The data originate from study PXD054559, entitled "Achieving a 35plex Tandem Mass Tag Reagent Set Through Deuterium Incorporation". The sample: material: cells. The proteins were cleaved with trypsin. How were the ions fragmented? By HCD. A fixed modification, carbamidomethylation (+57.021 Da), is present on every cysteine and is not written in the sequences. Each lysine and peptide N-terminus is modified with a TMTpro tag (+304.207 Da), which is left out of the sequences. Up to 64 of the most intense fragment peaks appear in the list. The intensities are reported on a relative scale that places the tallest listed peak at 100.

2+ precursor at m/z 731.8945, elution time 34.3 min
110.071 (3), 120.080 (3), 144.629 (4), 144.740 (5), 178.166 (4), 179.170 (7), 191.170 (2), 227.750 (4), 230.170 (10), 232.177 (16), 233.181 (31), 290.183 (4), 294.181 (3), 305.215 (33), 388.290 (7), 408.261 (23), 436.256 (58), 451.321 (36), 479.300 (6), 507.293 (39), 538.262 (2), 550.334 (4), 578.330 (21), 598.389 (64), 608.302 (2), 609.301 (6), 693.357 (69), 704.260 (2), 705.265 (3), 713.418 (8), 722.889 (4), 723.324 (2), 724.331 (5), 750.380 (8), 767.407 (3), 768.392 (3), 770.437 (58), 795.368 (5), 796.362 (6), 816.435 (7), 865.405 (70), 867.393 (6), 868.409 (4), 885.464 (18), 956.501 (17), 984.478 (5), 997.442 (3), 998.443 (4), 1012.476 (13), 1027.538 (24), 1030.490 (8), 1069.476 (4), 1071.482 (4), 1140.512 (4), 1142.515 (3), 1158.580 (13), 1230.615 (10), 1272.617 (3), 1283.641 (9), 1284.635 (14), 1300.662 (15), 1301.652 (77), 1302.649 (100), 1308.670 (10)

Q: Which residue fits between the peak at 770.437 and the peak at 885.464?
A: The gap comes to 115.027. The residue that fits is aspartate (D), residue mass 115.027.

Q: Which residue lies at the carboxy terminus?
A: That is lysine (K).

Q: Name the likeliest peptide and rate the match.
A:
#1 MAADGDFK | 0.99

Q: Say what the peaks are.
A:
  451.321 y1+
  598.389 y2+
  713.418 y3+
  770.437 y4+
  885.464 y5+
  956.501 y6+
  1027.538 y7+
  436.256 b1+
  507.293 b2+
  578.330 b3+
  693.357 b4+
  750.380 b5+
  865.405 b6+
  1012.476 b7+
  408.261 a1+
  479.300 a2+
  550.334 a3+
  984.478 a7+
  722.889 p-H2O++
  120.080 immonium F
  305.215 tag ion

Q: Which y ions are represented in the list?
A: y1, y2, y3, y4, y5, y6 and y7.